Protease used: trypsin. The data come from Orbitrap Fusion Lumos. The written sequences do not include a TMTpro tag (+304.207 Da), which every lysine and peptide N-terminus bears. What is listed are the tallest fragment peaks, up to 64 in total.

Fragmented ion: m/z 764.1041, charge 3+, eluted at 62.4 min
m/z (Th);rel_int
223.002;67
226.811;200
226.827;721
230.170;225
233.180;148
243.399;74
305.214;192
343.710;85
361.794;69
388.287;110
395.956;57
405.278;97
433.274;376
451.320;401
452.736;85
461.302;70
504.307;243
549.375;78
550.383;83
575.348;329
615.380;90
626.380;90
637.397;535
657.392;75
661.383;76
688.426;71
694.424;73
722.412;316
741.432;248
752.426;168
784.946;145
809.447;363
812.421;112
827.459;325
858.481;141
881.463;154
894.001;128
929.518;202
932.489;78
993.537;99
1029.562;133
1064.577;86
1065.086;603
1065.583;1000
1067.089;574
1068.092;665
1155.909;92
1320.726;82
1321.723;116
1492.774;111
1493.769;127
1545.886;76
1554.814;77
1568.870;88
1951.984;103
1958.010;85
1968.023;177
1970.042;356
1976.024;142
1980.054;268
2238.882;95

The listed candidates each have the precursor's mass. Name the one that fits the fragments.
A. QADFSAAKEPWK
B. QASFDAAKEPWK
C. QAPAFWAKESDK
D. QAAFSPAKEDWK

The answer is D. Matched b and y ions per candidate: 7 for A, 7 for B, 5 for C and 17 for D.

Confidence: 99%
Peak labels: intact tag (305.21) | a1 (405.28) | b1 (433.27) | y1 (451.32) | b2 (504.31) | b3 (575.35) | y2 (637.40) | y5^2+ (657.39) | internal SPAK (688.43) | b4 (722.41) | y7^2+ (741.43) | y3 (752.43) | y8^2+ (784.95) | b5 (809.45) | b10^2+ (827.46) | y9^2+ (858.48) | y4 (881.46) | y10^2+ (894.00) | y11^2+ (929.52) | y8 (1568.87)